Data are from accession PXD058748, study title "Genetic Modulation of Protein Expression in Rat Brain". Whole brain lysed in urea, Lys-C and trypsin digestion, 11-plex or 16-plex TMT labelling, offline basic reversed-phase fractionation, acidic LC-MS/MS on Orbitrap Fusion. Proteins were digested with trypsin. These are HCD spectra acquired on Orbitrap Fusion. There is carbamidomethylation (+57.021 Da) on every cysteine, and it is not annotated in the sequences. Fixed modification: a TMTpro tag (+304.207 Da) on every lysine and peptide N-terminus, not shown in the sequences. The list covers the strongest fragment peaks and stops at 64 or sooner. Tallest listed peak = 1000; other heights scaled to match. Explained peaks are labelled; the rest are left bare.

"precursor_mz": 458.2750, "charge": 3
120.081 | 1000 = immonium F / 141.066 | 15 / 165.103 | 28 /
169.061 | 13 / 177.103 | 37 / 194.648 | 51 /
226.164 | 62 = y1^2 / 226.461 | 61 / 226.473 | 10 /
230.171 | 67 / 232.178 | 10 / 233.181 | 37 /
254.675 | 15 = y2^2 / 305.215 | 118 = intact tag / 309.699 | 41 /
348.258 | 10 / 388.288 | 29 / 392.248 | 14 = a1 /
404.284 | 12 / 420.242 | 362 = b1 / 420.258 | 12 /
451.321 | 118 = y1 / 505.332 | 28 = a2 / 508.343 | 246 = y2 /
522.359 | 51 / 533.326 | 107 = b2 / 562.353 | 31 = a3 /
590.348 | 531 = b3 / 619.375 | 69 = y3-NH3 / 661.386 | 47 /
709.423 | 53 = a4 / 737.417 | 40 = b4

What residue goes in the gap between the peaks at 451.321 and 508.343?
The gap comes to 57.022. The residue that fits is glycine (G), residue mass 57.021.

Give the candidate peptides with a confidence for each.
1) DLGFQGK	95%

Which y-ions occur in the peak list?
y1 and y2.